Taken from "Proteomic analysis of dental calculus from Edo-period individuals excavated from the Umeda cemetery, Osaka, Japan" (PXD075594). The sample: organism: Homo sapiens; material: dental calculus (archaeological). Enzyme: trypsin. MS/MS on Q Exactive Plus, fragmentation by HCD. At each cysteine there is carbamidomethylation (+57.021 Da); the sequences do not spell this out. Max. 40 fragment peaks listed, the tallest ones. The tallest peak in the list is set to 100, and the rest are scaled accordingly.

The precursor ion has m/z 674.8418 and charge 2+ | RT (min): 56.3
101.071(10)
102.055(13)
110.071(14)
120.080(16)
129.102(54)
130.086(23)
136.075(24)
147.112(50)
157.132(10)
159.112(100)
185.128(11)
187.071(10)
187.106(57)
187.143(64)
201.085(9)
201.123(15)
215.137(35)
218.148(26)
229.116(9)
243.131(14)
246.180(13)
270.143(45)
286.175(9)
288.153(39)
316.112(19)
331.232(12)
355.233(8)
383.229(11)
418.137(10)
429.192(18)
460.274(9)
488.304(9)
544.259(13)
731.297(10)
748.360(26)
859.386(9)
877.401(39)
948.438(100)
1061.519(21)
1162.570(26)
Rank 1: SVTLAECQELAK (0.99)
Chemical formula: C56H97N15O21S
Calculated mass: 1347.6704 Da
Error: -1.0 ppm
Intensity explained: 84%
Bond coverage: 9 of 11
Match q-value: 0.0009
Order not fixed by the main ion series: S1-V2, C7-Q8
Fragment annotation:
147.112: y1
218.148: y2
331.232: y3
460.274: y4
748.360: y6
877.401: y7
948.438: y8
1061.519: y9
1162.570: y10
187.106: b2
288.153: b3
129.102: y1-H2O
130.086: y1-NH3
201.123: y2-NH3
859.386: y7-H2O
270.143: b3-H2O
383.229: b4-H2O
159.112: a2
157.132: int LA-CO
185.128: int LA
187.143: int TL-CO
201.085: int AE
215.137: int TL
243.131: int EL
286.175: int TLA
418.137: int ECQ
101.071: Q immonium
102.055: E immonium